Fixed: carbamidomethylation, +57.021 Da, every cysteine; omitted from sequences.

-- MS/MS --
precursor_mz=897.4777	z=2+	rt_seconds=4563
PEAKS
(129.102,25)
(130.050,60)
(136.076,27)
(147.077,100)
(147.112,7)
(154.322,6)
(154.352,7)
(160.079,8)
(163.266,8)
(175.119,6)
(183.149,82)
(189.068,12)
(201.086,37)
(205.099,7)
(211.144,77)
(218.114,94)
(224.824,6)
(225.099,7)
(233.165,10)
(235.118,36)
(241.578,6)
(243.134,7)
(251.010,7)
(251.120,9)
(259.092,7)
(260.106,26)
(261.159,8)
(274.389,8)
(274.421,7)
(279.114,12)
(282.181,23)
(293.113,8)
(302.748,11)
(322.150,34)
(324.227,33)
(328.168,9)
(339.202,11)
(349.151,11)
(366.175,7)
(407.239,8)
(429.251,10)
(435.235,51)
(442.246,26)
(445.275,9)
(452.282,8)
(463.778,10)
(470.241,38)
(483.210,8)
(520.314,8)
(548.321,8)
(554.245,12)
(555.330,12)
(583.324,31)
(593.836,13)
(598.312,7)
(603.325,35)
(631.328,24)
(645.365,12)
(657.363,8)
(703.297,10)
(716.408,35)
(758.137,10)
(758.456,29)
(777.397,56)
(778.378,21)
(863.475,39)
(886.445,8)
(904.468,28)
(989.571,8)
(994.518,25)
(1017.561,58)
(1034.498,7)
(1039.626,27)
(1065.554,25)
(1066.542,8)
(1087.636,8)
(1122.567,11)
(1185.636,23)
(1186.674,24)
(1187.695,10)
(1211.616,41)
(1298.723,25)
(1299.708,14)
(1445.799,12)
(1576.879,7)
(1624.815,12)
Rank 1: MGAPLIPSHIPALFMAQ
ID confidence: 99%
Mods: none
Error: +2.2 ppm
Backbone bonds with an ion: 11 of 16
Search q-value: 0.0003
Observed mass: 1792.941 Da
Termini: one end was not made by the enzyme
Order not fixed by the main ion series: M1-G2, P4-L5, P7-H9, P11-A12
Fragment ions: 130.050 -> y1-NH3, 147.077 -> y1, 189.068 -> b2, 201.086 -> y2-NH3, 218.114 -> y2, 260.106 -> b3, 282.181 -> internal-APL, 322.150 -> internal-PSH, 324.227 -> internal-PLI, 339.202 -> internal-GAPL, 349.151 -> y3, 429.251 -> internal-PALF, 435.235 -> internal-IPSH, 442.246 -> a5, 470.241 -> b5, 555.330 -> a6, 583.324 -> b6, 603.325 -> internal-PSHIPA, 631.328 -> internal-PALFMA, 645.365 -> internal-PLIPSH, 777.397 -> y7, 886.445 -> b9-H2O, 904.468 -> b9, 1017.561 -> b10, 1185.636 -> b12, 1211.616 -> y11, 1298.723 -> b13, 1445.799 -> b14

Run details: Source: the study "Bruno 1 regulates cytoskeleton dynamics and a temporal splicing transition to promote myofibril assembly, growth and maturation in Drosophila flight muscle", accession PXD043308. The sample comes from Drosophila melanogaster. The sample: material: flight muscle. enzyme=trypsin. Instrument used: Q Exactive HF. Fragmentation used: HCD.